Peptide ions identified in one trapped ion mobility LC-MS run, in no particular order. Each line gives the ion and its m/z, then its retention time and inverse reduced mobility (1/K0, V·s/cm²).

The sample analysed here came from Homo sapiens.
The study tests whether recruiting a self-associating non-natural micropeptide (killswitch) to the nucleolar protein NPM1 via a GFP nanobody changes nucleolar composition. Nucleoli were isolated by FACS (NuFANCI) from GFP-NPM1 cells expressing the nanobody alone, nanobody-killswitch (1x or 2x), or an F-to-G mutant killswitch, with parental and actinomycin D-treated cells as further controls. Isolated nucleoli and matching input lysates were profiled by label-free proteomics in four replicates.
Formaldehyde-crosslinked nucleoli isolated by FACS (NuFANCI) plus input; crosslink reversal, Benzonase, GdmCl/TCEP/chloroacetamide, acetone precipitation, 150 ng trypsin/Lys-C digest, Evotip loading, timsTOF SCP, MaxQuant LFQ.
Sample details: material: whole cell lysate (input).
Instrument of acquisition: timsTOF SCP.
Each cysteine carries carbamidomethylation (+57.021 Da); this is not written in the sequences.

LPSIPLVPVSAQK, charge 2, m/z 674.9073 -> 1/K0 0.967, RT 45.4 min
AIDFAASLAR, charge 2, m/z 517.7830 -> 1/K0 0.869, RT 37.0 min
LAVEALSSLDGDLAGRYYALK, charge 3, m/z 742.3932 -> 1/K0 0.993, RT 49.7 min
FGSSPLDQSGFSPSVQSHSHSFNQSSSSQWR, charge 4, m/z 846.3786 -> 1/K0 1.001, RT 34.0 min
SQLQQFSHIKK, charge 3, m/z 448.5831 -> 1/K0 0.712, RT 17.6 min
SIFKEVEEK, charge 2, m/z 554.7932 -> 1/K0 0.870, RT 38.4 min
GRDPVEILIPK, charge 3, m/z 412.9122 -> 1/K0 0.723, RT 37.2 min
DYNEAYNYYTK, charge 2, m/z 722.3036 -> 1/K0 0.996, RT 24.7 min
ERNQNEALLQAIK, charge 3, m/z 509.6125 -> 1/K0 0.774, RT 29.8 min
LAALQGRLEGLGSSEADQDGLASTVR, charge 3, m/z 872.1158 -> 1/K0 0.990, RT 39.3 min
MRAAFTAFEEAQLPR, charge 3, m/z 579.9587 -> 1/K0 0.867, RT 39.6 min
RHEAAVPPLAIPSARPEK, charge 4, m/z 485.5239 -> 1/K0 0.828, RT 27.2 min
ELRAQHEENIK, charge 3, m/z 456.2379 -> 1/K0 0.804, RT 11.4 min
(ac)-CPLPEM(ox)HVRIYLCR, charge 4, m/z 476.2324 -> 1/K0 0.803, RT 35.7 min
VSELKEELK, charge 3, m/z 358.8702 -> 1/K0 0.700, RT 17.2 min
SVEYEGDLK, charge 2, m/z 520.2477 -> 1/K0 0.834, RT 18.9 min
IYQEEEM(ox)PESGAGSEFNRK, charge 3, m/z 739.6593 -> 1/K0 0.995, RT 24.7 min
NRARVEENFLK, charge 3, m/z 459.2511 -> 1/K0 0.788, RT 18.9 min
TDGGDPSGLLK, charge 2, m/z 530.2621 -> 1/K0 0.844, RT 24.0 min
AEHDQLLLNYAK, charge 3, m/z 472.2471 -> 1/K0 0.745, RT 29.5 min
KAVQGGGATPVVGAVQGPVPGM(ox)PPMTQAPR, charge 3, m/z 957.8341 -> 1/K0 1.060, RT 39.9 min
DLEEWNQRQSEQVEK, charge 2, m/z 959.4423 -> 1/K0 1.117, RT 22.9 min
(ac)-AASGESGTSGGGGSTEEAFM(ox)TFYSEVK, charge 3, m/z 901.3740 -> 1/K0 1.119, RT 48.2 min
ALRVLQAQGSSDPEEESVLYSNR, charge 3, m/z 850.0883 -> 1/K0 0.970, RT 33.9 min
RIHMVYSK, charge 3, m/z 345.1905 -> 1/K0 0.708, RT 13.7 min
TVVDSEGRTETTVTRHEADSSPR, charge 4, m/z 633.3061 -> 1/K0 0.865, RT 15.0 min
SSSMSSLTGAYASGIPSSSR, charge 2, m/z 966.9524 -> 1/K0 1.127, RT 33.5 min
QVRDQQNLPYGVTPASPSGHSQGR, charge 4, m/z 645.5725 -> 1/K0 0.922, RT 22.3 min
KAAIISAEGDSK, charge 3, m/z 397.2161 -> 1/K0 0.722, RT 14.0 min
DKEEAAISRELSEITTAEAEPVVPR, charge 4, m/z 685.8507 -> 1/K0 0.943, RT 46.3 min
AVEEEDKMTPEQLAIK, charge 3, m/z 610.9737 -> 1/K0 0.865, RT 29.6 min
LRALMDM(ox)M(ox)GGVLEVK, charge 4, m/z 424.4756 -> 1/K0 0.748, RT 30.2 min
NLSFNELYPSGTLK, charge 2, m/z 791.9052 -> 1/K0 1.051, RT 43.5 min
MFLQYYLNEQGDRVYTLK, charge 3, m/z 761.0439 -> 1/K0 0.979, RT 46.5 min
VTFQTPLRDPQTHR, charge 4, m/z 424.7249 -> 1/K0 0.738, RT 24.8 min
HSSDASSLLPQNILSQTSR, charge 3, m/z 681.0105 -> 1/K0 0.863, RT 40.7 min
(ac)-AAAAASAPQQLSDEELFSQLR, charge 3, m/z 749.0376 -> 1/K0 0.991, RT 51.4 min
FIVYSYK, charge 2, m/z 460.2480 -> 1/K0 0.777, RT 29.5 min
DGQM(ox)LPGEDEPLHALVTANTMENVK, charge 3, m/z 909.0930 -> 1/K0 1.005, RT 43.8 min
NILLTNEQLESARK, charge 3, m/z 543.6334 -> 1/K0 0.828, RT 29.2 min
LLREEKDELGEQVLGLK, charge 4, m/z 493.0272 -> 1/K0 0.803, RT 35.2 min
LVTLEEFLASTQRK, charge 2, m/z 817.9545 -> 1/K0 1.112, RT 49.0 min
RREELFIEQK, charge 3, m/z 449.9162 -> 1/K0 0.760, RT 20.1 min
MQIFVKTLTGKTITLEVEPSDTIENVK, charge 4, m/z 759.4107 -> 1/K0 0.992, RT 51.3 min
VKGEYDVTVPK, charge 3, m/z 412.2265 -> 1/K0 0.764, RT 20.8 min
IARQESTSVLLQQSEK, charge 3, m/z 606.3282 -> 1/K0 0.926, RT 22.9 min
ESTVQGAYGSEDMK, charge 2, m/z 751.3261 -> 1/K0 1.015, RT 17.9 min
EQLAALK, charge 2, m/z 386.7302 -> 1/K0 0.749, RT 19.5 min
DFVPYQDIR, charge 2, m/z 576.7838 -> 1/K0 0.884, RT 34.0 min
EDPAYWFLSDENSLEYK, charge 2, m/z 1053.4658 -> 1/K0 1.198, RT 51.7 min
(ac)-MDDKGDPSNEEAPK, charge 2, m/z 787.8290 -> 1/K0 1.002, RT 15.5 min
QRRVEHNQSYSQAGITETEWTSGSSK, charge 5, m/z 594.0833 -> 1/K0 0.889, RT 21.4 min
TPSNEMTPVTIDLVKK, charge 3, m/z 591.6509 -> 1/K0 0.871, RT 35.9 min
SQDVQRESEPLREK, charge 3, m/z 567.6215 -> 1/K0 0.833, RT 12.7 min
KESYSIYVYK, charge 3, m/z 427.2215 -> 1/K0 0.725, RT 25.5 min
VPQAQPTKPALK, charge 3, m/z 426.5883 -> 1/K0 0.795, RT 15.4 min